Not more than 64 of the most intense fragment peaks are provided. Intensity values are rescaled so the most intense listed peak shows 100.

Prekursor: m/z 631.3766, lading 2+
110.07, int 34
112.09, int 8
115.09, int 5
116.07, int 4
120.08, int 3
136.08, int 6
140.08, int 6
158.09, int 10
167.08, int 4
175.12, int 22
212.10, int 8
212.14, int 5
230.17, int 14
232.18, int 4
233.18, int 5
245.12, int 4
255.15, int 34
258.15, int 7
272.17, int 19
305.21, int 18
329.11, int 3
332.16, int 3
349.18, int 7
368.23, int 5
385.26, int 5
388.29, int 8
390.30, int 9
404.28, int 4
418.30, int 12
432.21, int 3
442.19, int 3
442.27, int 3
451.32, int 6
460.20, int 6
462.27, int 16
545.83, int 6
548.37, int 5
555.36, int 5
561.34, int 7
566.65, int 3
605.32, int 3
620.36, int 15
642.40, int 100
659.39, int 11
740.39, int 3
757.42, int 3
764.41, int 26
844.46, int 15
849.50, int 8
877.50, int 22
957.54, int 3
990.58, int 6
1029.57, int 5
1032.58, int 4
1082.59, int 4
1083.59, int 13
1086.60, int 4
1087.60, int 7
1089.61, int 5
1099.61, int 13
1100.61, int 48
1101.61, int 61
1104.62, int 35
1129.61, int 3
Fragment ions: y1 +R (175.12) | y2 +P (272.17) | y3 +L (385.26) | y5 +GL (555.36) | y6 +S (642.40) | y7 +D (757.42) | y8 +S (844.46) | b1 +[+304.2071]-I (418.30) | b3 +SD (620.36) | b5 +SG (764.41) | b6 +L (877.50) | b7 +L (990.58) | y1-NH3 (158.09) | y2-NH3 (255.15) | y3-NH3 (368.23) | y7-NH3 (740.39) | a1 (390.30) | a6 (849.50) | internal SGL (258.15) | imm(R-NH3) (112.09) | intact tag (305.21)
First choice: [+304.2071]-ISDSGLLPR (99%)
Modifications: a TMTpro tag on the N-terminus
Chemical formula: C49[13C]7H97N13[15N]2O17
Calculated mass: 1260.7362 Da
Precursor error: +1.9 ppm
Intensity explained: 47%
Cleavages seen: 8 of 8
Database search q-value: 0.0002
Protein: Sodium channel protein type 5 subunit alpha (Scn5a, Q9JJV9)
Protein positions: 872-880
Observed mass: 1260.739 Da
Stretches of unproven order: none

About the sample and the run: Sample: Mus musculus. Experimental condition: material: heart tissue; fraction: 40. The peptides come from proteins digested with trypsin. The instrument in this experiment was Q Exactive HF; ions were fragmented by HCD.